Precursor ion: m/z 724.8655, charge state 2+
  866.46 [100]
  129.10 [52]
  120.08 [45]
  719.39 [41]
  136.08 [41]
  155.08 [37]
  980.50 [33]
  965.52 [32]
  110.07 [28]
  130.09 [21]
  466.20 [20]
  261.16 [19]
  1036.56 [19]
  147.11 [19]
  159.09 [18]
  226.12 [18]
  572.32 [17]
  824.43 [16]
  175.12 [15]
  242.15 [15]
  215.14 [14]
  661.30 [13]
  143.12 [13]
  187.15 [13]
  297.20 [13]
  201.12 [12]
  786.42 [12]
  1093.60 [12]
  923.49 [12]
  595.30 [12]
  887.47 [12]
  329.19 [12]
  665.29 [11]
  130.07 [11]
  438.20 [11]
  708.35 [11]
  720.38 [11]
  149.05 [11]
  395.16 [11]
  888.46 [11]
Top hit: EEGPAVFFSGVGPR - 99%
Molecular formula: C66H97N17O20 | Monoisotopic mass: 1447.7096 Da | Matched intensity: 39% | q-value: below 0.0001 | Species: Saccharomyces cerevisiae
Assignments: 866.46 y8, 120.08 immonium F, 719.39 y7, 965.52 y9, 466.20 b5-H2O, 1036.56 y10, 226.12 int GPA, 572.32 y6, 175.12 y1, 329.19 y3, 395.16 b4-H2O

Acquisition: The origin of the sample is Saccharomyces cerevisiae. The sample: material: mitochondria; genotype: wild type; method: Orbitrap Exploris 480, DDA positive mode. Proteolysis was carried out with trypsin. The technique used to fragment the peptides was HCD.